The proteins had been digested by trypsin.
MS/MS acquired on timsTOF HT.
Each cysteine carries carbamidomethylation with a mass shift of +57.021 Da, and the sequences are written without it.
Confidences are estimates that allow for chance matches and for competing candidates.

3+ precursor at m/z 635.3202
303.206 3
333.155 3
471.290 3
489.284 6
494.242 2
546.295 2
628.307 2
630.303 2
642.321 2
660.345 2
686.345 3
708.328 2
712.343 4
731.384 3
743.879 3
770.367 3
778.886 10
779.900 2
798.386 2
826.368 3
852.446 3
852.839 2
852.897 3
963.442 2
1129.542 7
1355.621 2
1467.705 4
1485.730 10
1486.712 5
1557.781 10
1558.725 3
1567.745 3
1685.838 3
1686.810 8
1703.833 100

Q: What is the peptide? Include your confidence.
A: TVFANLEHNFANGWVGK - almost certain

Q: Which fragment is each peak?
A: y3 = 303.21; internal-FAN = 333.16; y4 = 489.28; y5 = 546.30; y6 = 660.35; y12++ = 686.35; b13++ = 708.33; y7 = 731.38; y14-NH3++ = 770.37; y14++ = 778.89; y10 = 1129.54; y13-H2O = 1467.71; y13 = 1485.73; y15-H2O = 1685.84; y15-NH3 = 1686.81; y15 = 1703.83

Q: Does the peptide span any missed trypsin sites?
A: No, none.